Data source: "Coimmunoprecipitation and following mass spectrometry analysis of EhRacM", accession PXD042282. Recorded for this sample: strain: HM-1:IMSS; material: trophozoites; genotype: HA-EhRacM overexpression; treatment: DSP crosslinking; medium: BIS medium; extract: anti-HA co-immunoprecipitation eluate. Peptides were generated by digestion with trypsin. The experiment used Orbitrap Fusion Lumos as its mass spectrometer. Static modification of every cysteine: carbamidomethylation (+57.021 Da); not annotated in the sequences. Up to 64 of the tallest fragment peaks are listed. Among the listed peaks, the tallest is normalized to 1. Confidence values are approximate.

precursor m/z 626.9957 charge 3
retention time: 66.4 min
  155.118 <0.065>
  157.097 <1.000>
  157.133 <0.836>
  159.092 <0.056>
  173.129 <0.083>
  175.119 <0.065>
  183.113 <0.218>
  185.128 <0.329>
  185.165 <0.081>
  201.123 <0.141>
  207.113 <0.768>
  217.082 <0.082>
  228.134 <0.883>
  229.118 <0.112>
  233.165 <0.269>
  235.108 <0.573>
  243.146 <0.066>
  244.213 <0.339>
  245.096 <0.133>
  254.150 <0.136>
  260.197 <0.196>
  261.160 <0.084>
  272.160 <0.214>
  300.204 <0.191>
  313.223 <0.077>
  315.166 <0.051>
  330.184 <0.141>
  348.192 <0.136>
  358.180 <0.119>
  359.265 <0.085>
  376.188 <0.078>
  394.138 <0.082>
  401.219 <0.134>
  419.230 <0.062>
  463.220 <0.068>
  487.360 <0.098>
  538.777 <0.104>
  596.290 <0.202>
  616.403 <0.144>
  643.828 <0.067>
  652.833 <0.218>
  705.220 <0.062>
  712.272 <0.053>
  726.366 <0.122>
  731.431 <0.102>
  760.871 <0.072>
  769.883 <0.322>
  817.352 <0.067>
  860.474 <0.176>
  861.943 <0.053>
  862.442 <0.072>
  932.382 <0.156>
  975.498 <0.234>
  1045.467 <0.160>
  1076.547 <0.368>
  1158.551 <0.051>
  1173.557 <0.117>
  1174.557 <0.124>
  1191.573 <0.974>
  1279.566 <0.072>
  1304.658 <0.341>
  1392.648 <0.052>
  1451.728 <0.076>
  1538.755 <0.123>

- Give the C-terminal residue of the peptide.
  Lysine, written K.

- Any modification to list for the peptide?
  No, none.

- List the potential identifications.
  - GVAISFIDTDEDEKVLK (0.99)

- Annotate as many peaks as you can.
  157.097 is b2+, 157.133 is int(AI-CO), 173.129 is int(IS-CO), 183.113 is int(IS-H2O), 185.128 is int(AI), 201.123 is int(IS), 207.113 is int(SF-CO), 217.082 is int(DT), 228.134 is b3+, 229.118 is int(ID), 233.165 is int(FI-CO), 235.108 is int(SF), 254.150 is int(AIS-H2O), 260.197 is y2+, 261.160 is int(FI), 272.160 is int(AIS), 330.184 is int(ISF-H2O), 348.192 is int(ISF), 359.265 is y3+, 376.188 is int(FID), 419.230 is int(AISF), 463.220 is int(SFID), 487.360 is y4+, 538.777 is y9++, 596.290 is y10++, 616.403 is y5+, 643.828 is y11-H2O++, 652.833 is y11++, 726.366 is y12++, 731.431 is y6+, 769.883 is y13++, 860.474 is y7+, 861.943 is y15++, 862.442 is y15++ 13C, 975.498 is y8+, 1076.547 is y9+, 1173.557 is y10-H2O+, 1174.557 is y10-NH3+, 1191.573 is y10+, 1304.658 is y11+, 1451.728 is y12+, 1538.755 is y13+

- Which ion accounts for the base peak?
  The ion observed at m/z 157.097 is b2+. It represents the first 2 residues (GV), charge 1+.

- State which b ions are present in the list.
  b2 and b3.